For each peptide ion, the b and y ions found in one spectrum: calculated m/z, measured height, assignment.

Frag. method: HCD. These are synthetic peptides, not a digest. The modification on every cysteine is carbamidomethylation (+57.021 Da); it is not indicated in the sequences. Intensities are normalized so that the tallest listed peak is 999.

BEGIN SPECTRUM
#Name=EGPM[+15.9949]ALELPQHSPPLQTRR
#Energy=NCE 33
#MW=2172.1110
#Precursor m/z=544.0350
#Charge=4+
# m/z|rel_int|assignment
175.119|125|y1
187.071|21|b2
364.540|139|y9+++
385.735|18|y6++
407.227|25|y10+++
432.268|12|y3
434.262|354|y7++
439.578|639|y11+++
477.272|261|y12+++
477.778|475|y8++
520.286|103|y13+++
546.307|601|y9++
557.981|233|y14+++
581.660|245|y15+++
610.336|184|y10++
615.281|15|b6
630.672|23|y16+++
658.863|999|y11++
663.023|27|y17+++
715.405|155|y12++
744.323|17|b7
779.926|195|y13++
836.468|49|y14++
857.407|18|b8
867.516|20|y7
871.987|35|y15++
END SPECTRUM

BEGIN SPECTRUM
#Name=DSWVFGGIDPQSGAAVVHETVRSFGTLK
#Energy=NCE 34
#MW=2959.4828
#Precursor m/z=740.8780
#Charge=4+
# m/z|rel_int|assignment
147.113|191|y1
203.066|50|b2
260.197|59|y2
389.146|791|b3
418.266|64|y4
488.214|249|b4
635.282|33|b5
637.846|173|y11++
662.025|466|y19+++
687.380|153|y12++
700.367|68|y20+++
736.915|95|y13++
772.433|194|y14++
807.952|117|y15++
808.468|145|y7
836.462|280|y16++
879.979|615|y17++
944.008|140|y18++
992.534|999|y19++
1008.584|82|y9
1050.048|246|y20++
1137.626|75|y10
1274.685|167|y11
1373.754|112|y12
1472.822|42|y13
END SPECTRUM

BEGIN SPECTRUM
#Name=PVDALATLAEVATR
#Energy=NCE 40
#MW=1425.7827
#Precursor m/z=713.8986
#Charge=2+
# m/z|rel_int|assignment
175.119|207|y1
197.128|277|b2
276.167|46|y2
312.155|999|b3
347.204|69|y3
380.222|4|y7++
383.193|499|b4
446.272|154|y4
496.277|52|b5
567.314|40|b6
575.315|35|y5
646.352|93|y6
668.361|5|b7
759.436|74|y7
781.445|2|b8
852.483|2|b9
860.484|149|y8
931.521|263|y9
1044.605|106|y10
1115.642|85|y11
1230.669|158|y12
1329.737|25|y13
END SPECTRUM

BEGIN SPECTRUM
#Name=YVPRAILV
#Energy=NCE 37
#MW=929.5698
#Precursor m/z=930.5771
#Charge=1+
# m/z|rel_int|assignment
263.139|163|b2
516.293|843|b4
587.330|433|b5
668.445|999|y6
700.414|201|b6
813.498|281|b7
END SPECTRUM

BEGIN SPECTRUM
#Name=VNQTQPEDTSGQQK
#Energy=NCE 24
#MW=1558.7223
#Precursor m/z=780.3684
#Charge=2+
# m/z|rel_int|assignment
147.113|16|y1
214.119|47|b2
275.171|21|y2
342.177|126|b3
443.225|115|b4
460.251|74|y4
495.230|19|y9++
547.283|30|y5
559.260|8|y10++
571.283|292|b5
609.784|6|y11++
648.331|38|y6
673.813|84|y12++
730.834|43|y13++
763.358|76|y7
797.379|10|b7
892.401|12|y8
912.406|12|b8
989.453|999|y9
1013.453|7|b9
1100.485|46|b10
1117.512|85|y10
1218.560|126|y11
1346.618|18|y12
1413.624|8|b13
END SPECTRUM

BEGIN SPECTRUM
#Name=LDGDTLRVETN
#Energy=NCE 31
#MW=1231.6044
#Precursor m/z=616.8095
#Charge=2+
# m/z|rel_int|assignment
133.061|778|y1
229.118|999|b2
234.108|758|y2
286.140|173|b3
363.151|43|y3
386.203|27|b7++
401.167|186|b4
416.730|6|y7++
435.738|9|b8++
462.219|30|y4
500.259|63|b9++
502.214|65|b5
502.754|8|y9++
550.783|34|b10++
615.298|13|b6
618.321|269|y5
731.405|247|y6
771.400|253|b7
832.452|410|y7
870.468|100|b8
947.479|111|y8
999.511|411|b9
1004.501|851|y9
1100.558|161|b10
1119.528|548|y10
END SPECTRUM

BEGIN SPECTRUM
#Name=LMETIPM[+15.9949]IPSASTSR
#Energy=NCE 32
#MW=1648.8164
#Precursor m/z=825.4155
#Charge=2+
# m/z|rel_int|assignment
245.132|181|b2
374.174|90|b3
450.231|14|y4
475.222|170|b4
531.766|198|y10++
588.306|41|b5
588.308|41|y11++
705.353|302|y7
818.437|64|y8
945.478|14|b8
965.472|28|y9
1062.525|999|y10
1175.609|42|y11
1276.657|28|y12
END SPECTRUM

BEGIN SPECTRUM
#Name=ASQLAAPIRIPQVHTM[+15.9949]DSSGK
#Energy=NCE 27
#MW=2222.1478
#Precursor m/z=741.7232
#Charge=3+
# m/z|rel_int|assignment
147.113|118|y1
159.076|82|b2
287.135|384|b3
378.198|213|y4
400.219|297|b4
471.256|216|b5
542.293|132|b6
601.777|89|y11++
736.370|475|y13++
841.438|999|y15++
876.957|849|y16++
878.367|67|y8
912.475|978|y17++
923.486|75|b17++
969.017|415|y18++
END SPECTRUM

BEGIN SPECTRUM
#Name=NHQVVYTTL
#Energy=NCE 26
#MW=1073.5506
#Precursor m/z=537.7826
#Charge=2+
# m/z|rel_int|assignment
132.102|655|y1
233.150|999|y2
252.109|193|b2
371.188|106|b6++
380.168|207|b3
421.711|111|b7++
479.236|508|b4
578.305|916|b5
741.368|610|b6
842.416|343|b7
943.463|262|b8
END SPECTRUM

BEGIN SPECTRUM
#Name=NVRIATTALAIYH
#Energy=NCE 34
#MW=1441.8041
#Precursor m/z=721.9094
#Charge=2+
# m/z|rel_int|assignment
156.077|999|y1
214.119|13|b2
319.140|565|y2
370.220|32|b3
378.722|12|b7++
414.240|131|b8++
432.224|67|y3
470.782|121|b9++
483.304|13|b4
503.261|42|y4
506.301|74|b10++
554.341|17|b5
562.843|6|b11++
616.345|8|y5
655.389|15|b6
756.436|27|b7
827.473|199|b8
889.478|7|y8
940.557|106|b9
960.515|9|y9
1011.595|417|b10
1073.599|6|y10
1124.679|322|b11
1287.742|231|b12
END SPECTRUM

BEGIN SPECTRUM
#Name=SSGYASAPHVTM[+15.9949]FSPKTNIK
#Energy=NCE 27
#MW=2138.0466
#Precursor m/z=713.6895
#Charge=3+
# m/z|rel_int|assignment
147.113|27|y1
175.071|170|b2
232.093|100|b3
350.721|22|y6++
394.237|13|y7++
395.156|140|b4
466.193|116|b5
475.287|31|y4
553.225|21|b6
591.813|16|y10++
624.262|58|b7
641.347|35|y11++
700.435|111|y6
709.877|71|y12++
758.403|869|y13++
787.467|37|y7
793.922|220|y14++
837.438|872|y15++
872.956|999|y16++
934.536|20|y8
954.488|149|y17++
982.999|442|y18++
1026.515|20|y19++
1081.571|17|y9
1182.619|62|y10
1281.687|22|y11
END SPECTRUM

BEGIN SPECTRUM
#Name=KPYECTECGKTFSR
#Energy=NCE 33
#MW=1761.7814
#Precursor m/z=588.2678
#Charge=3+
# m/z|rel_int|assignment
175.119|77|y1
226.155|109|b2
255.637|8|y4++
262.151|67|y2
319.685|27|y5++
339.649|6|b5++
348.195|43|y6++
389.218|36|b3
390.173|140|b6++
409.219|148|y3
428.211|211|y7++
454.695|11|b7++
492.732|28|y8++
510.267|519|y4
518.261|38|b4
543.256|57|y9++
623.271|240|y10++
627.268|8|b10++
638.362|96|y5
677.792|17|b11++
687.792|330|y11++
695.383|318|y6
769.324|463|y12++
779.339|66|b6
794.842|8|b13++
817.851|999|y13++
855.414|283|y7
908.382|112|b7
984.457|108|y8
1068.412|29|b8
1085.504|114|y9
1125.434|47|b9
1245.535|104|y10
1374.578|101|y11
1537.641|20|y12
END SPECTRUM

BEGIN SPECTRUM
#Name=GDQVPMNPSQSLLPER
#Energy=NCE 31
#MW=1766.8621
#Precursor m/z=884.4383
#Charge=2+
# m/z|rel_int|assignment
173.056|114|b2
175.119|88|y1
301.114|740|b3
400.183|127|b4
401.214|459|y3
513.783|33|y9++
514.298|125|y4
570.804|49|y10++
627.382|31|y5
628.276|9|b6
684.851|227|y12++
714.414|88|y6
734.385|35|y13++
742.319|42|b7
842.473|35|y7
929.505|40|y8
1026.558|570|y9
1140.601|169|y10
1271.641|62|y11
1368.694|999|y12
1467.762|10|y13
END SPECTRUM